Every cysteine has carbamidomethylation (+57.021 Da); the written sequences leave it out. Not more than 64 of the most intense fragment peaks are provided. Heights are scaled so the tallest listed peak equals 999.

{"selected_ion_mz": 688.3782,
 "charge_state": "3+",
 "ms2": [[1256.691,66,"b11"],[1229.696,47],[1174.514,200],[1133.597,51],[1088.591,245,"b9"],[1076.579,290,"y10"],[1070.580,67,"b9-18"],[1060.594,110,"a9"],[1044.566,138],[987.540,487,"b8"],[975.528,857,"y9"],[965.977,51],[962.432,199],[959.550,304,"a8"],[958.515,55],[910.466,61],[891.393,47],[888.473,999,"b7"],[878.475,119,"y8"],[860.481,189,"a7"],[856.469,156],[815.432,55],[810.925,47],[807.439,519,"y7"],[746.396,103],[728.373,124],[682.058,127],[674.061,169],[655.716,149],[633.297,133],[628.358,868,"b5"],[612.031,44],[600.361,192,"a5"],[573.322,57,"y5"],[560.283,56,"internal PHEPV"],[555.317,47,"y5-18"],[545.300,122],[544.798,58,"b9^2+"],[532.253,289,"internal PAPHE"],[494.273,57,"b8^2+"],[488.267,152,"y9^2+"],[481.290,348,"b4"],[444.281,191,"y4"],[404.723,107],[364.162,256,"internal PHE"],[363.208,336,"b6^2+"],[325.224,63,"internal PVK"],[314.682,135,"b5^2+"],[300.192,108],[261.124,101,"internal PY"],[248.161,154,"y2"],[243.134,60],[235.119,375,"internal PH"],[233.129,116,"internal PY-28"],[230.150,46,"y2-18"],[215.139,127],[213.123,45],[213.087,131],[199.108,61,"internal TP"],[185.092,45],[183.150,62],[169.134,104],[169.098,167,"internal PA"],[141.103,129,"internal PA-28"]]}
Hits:
- RPVQFPYVTPAPHEPVKT, probability 0.99
Modifications: none | Molecular formula: C97H147N25O25 | Monoisotopic mass: 2062.1000 Da | Precursor error: +6.2 ppm | Intensity explained: 75% | Backbone bonds with an ion: 11 of 17 | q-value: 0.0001 | Stretches of unproven order: R1-Q4, P12-H13, P15-V16, K17-T18

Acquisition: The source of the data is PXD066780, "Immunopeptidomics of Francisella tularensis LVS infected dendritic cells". Digestion: none; peptides measured without protease treatment. The peptides were measured on Q Exactive.